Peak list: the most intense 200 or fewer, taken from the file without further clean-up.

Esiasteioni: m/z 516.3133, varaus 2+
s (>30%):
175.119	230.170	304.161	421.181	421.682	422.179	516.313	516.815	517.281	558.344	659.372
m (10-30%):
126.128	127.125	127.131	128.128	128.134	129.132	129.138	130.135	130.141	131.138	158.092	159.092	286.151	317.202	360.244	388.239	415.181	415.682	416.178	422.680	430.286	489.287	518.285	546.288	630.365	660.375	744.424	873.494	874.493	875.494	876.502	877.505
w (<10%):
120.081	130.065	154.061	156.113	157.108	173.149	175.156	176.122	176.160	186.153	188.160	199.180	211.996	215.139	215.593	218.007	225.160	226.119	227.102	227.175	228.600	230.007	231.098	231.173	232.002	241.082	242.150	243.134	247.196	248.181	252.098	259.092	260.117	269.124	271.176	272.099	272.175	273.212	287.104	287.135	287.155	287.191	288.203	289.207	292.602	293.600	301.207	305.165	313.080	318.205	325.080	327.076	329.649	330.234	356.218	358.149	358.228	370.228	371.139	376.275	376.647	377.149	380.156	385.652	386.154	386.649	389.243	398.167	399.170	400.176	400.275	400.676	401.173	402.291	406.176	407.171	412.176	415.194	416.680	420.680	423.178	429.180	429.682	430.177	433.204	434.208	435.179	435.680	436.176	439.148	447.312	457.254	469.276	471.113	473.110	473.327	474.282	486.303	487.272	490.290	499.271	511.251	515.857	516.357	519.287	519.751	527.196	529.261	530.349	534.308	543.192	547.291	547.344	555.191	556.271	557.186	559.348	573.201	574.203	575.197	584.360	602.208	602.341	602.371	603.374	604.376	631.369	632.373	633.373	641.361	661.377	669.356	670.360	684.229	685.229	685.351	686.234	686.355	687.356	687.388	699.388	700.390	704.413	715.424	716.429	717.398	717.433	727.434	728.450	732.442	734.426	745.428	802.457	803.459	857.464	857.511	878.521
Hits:
1) (tmt)-SLAGWLR - 90%
Modifications: a TMT 6/10/11-plex tag on the N-terminus
Calculated mass: 1030.6127 Da
Precursor error: -0.6 ppm
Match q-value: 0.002
Protein: HDC06109 (HDC06109, Q6IGK2)
Position in protein: 70-76
Taxon: Drosophila melanogaster
Observed mass: 1030.612 Da
Fragment assignments: tag reporter 126.128, tag reporter 127.125, tag reporter 127.131, tag reporter 128.128, tag reporter 128.134, tag reporter 129.132, tag reporter 129.138, tag reporter 130.135, tag reporter 130.141, tag reporter 131.138, y_1-H2O 157.108, y_1-NH3 158.092, Imm-W 159.092, y_1 175.119, y_1 iso1 176.122, intact tag 230.170, intact tag iso1 231.173, internal LAG 242.150, y_2-NH3 271.176, y_2 288.203, a_1 289.207, b_1 317.202, b_1 iso1 318.205, a_2 402.291, b_2 430.286, y_3-NH3 457.254, a_3 473.327, y_3 474.282, p²⁺ 516.313, p²⁺ iso1 516.815, a_4 530.349, b_4 558.344, b_4 iso1 559.348, y_5 602.341, y_6 715.424, a_5 716.429, a_5 iso1 717.433, b_5 744.424, b_5 iso1 745.428, b_6 857.511

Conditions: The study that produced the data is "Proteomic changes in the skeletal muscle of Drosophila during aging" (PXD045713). Origin (species): Drosophila melanogaster. Digestion was done with trypsin. The fragmentation method was HCD, and the measurements were made on Orbitrap Fusion.